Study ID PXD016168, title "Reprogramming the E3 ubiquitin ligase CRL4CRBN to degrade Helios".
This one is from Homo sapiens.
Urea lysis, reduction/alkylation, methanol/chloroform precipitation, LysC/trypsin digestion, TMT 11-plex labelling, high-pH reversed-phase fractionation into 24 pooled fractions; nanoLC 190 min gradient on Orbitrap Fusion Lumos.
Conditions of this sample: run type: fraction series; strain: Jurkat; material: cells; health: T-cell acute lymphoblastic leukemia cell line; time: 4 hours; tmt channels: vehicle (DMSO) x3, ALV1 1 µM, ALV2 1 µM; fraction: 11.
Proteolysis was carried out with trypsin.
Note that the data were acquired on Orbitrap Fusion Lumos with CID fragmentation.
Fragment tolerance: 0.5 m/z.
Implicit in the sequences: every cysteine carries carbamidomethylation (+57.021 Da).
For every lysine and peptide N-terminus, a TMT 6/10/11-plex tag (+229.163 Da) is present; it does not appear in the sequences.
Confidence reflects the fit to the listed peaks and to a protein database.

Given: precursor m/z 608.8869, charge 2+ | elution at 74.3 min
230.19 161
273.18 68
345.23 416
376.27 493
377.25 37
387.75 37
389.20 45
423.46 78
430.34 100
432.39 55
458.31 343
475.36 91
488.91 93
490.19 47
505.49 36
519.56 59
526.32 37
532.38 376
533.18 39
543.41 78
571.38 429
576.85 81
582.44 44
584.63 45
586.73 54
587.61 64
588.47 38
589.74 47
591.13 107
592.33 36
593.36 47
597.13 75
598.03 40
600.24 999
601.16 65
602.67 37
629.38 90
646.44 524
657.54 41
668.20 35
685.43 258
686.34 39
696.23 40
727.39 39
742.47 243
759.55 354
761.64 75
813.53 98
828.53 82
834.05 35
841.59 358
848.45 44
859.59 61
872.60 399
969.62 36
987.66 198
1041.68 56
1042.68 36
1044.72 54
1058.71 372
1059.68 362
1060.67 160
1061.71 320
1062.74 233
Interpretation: DLLNGVK
Confidence: secure, 99%
Other possibilities: -
Modifications: only the fixed ones
Molecular formula: C49[13C]8H99N11[15N]2O15
Calculated monoisotopic mass: 1215.7593 Da
Error: -0.0 ppm
Precursor neutral mass: 1215.759 Da
Order taken from the database: none
Ions assigned:
600.24  prec-H2O++
646.44  y4
376.27  y1
571.38  b3
345.23  b1
872.60  y6
532.38  y3
841.59  b6
759.55  y5
458.31  b2
685.43  b4
742.47  b5
430.34  a2
813.53  a6
475.36  y2
629.38  y4-NH3
543.41  a3
686.34  b4 isotope
377.25  y1 isotope